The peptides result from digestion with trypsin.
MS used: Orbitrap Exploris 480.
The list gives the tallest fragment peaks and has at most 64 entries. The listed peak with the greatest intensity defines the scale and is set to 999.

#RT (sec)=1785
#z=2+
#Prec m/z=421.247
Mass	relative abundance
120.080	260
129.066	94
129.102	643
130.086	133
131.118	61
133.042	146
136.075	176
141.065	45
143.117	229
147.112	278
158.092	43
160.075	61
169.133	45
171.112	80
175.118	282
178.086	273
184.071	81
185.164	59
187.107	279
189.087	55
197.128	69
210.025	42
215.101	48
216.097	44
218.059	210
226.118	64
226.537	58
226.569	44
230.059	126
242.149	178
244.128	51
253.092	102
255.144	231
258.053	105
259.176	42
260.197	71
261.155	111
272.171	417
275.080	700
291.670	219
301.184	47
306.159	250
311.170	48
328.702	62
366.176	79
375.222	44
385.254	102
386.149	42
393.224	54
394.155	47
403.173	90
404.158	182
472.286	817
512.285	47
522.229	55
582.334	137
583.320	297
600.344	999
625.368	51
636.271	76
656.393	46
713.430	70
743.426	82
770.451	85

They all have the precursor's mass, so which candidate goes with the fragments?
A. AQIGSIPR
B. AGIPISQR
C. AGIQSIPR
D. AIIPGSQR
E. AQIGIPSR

The answer is C.

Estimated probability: 99%
Fragment matches:
m/z 129.066: b2
m/z 158.092: y1-NH3
m/z 175.118: y1
m/z 242.149: b3
m/z 255.144: y2-NH3
m/z 272.171: y2
m/z 291.670: y5-H2O(2+)
m/z 385.254: y3
m/z 472.286: y4
m/z 582.334: y5-H2O
m/z 583.320: y5-NH3
m/z 600.344: y5
m/z 713.430: y6
m/z 770.451: y7